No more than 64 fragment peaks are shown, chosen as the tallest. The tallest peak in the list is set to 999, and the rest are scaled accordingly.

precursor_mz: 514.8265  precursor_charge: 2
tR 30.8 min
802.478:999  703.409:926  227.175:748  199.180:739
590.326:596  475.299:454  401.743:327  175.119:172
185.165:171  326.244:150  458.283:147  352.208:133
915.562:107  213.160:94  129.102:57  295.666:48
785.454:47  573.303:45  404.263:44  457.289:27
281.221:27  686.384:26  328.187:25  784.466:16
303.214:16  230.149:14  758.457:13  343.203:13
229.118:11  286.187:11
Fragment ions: 175.12 (y1), 185.17 (internal-LV-CO), 199.18 (a2), 213.16 (internal-LV), 227.18 (b2), 229.12 (internal-LD), 230.15 (internal-TK), 286.19 (y2-NH3), 295.67 (y5^2+), 303.21 (y2), 326.24 (b3), 328.19 (internal-VLD), 343.20 (y6-H2O^2+), 352.21 (y6^2+), 401.74 (y7^2+), 404.26 (y3), 457.29 (y4-H2O), 458.28 (y8^2+), 475.30 (y4), 573.30 (y5-NH3), 590.33 (y5), 686.38 (y6-NH3), 703.41 (y6), 784.47 (y7-H2O), 785.45 (y7-NH3), 802.48 (y7), 915.56 (y8)
Proposed peptide: LLVLDATKR (prob. 99%)
Mods: none; Elemental formula: C46H85N13O13; Precursor error: -0.5 ppm; Share of listed intensity explained: 98%; Bond coverage: 8 of 8; Neutral mass: 1027.638 Da; Order not fixed by the main ion series: none

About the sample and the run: The sample was taken from Homo sapiens. The proteins were cleaved with trypsin. For these spectra the fragmentation method was HCD.